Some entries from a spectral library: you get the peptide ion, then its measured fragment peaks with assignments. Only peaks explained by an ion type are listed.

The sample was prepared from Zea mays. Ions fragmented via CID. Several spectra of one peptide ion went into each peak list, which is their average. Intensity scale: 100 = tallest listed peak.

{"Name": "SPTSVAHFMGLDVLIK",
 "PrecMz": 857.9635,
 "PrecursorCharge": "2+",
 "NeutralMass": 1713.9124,
 "mz": [260.191,373.275,444.237,454.219,472.235,472.341,525.257,543.269,622.284,622.341,622.781,652.333,671.817,671.871,680.329,728.357,757.473,765.914,766.411,827.390,848.944,888.499,958.424,1035.578,1172.634,1173.641,1243.562,1243.677,1342.637,1455.709],
 "rel": [49,46,33,60,36,80,44,91,53,31,60,60,88,23,85,66,39,24,41,80,81,100,49,56,60,64,57,73,21,39],
 "assignment": ["y2","y3","a5","b5-H2O","b5","y4","b6-H2O","b6","b12(2+)","y11(2+)","b12(2+) iso1","a7","b13(2+)","y12(2+)","b7","b14(2+)","y7","y14(2+)","y14(2+) iso1","b8","precursor-H2O(2+)","y8","b9","y9","y10","y10 iso1","b12","y11","b13","b14"]}
Match confidence: 0.99

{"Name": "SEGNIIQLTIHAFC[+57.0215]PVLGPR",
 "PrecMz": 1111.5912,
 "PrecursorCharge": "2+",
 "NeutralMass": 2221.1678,
 "mz": [329.188,388.141,473.225,483.213,501.223,586.312,596.293,597.279,614.308,638.388,725.338,742.361,798.421,804.925,838.426,855.445,861.463,861.965,938.485,945.484,956.493,1016.523,1051.565,1069.579,1102.572,1103.069,1153.577,1206.637,1266.657,1277.671,1367.716,1368.705,1480.788],
 "rel": [31,33,51,23,64,29,25,21,37,39,30,30,48,38,29,50,34,48,38,56,25,79,41,24,17,47,100,31,39,17,33,34,19],
 "assignment": ["y3","b4","a5","b5-H2O","b5","a6","b6-H2O","b6-NH3","b6","y6","b7-NH3","b7","y7","y14(2+)","b8-NH3","b8","y15(2+)","y15(2+) iso1","b9-H2O","y8","b9","y9","b10-H2O","b10","precursor-H2O(2+)","precursor-NH3(2+)","y10","b11","y11","b12","y12","y12 iso1","y13"]}
Match confidence: 0.99

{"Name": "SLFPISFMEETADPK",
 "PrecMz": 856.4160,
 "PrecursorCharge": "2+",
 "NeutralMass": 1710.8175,
 "mz": [201.122,244.160,330.177,348.190,427.228,531.270,537.190,558.316,627.335,645.354,660.310,673.812,682.818,756.348,789.356,920.389,1067.472,1154.500,1364.633],
 "rel": [7,8,7,13,6,5,5,5,4,5,14,7,100,66,7,23,10,32,33],
 "assignment": ["b2","y2","b3-H2O","b3","b4-H2O","y5","int(FMEE)","b5","b6-H2O","b6","y6","y12-H2O(2+)","y12(2+)","y13(2+)","y7","y8","y9","y10","y12"]}
Match confidence: 0.99